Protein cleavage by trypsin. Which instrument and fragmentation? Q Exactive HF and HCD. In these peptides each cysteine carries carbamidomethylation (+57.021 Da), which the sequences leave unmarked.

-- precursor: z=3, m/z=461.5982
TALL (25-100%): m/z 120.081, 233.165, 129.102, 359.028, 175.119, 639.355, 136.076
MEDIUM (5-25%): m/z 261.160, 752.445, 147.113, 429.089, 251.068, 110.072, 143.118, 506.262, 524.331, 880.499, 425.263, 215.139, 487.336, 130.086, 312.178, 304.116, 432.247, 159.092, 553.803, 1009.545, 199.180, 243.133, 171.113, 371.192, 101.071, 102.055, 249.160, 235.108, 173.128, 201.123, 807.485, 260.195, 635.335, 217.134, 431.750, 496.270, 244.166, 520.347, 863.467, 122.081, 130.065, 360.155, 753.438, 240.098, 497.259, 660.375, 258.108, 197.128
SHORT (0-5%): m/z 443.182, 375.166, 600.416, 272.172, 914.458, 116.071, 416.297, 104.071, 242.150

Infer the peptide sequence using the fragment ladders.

The 3+ precursor at m/z 461.5982 corresponds to a neutral mass of 1381.773 Da.

Series: y; read from: C-terminus; start: water plus a proton (19.018):
y1 175.119: +156.101 = R
y2 312.178: +137.059 = H
y3 425.263: +113.085 = L/I
y4 524.331: +99.068 = V
y5 639.355: +115.024 = D
y6 752.445: +113.090 = L/I
y7 880.499: +128.054 = Q
y8 1009.545: +129.046 = E
From the final y ion to the whole peptide (MH+): 373.24 = a gap, not read here

Partial sequence: {373.24}EQLDVLHR. L stands for leucine or isoleucine, which have the same mass.

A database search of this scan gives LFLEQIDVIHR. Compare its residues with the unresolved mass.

The gap of 373.24 is LFL, calculated 373.237.
The peptide's calculated mass is 1381.772 Da.

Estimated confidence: high
Assigned peaks: y1 at 175.119 | y2 at 312.178 | y3 at 425.263 | y4 at 524.331 | y5 at 639.355 | y6 at 752.445 | y7 at 880.499 | y8 at 1009.545 | b2 at 261.160 | y7-NH3 at 863.467 | y7-H2O^2 at 431.750 | y8-H2O^2 at 496.270 | a2 at 233.165 | int(LE-CO) at 215.139 | int(EQ-H2O) at 240.098 | int(QI) at 242.150 | int(LE) at 243.133 | int(EQ) at 258.108 | int(LEQ) at 371.192 | Imm-Q at 101.071 | Imm-E at 102.055 | Imm-H at 110.072 | Imm-F at 120.081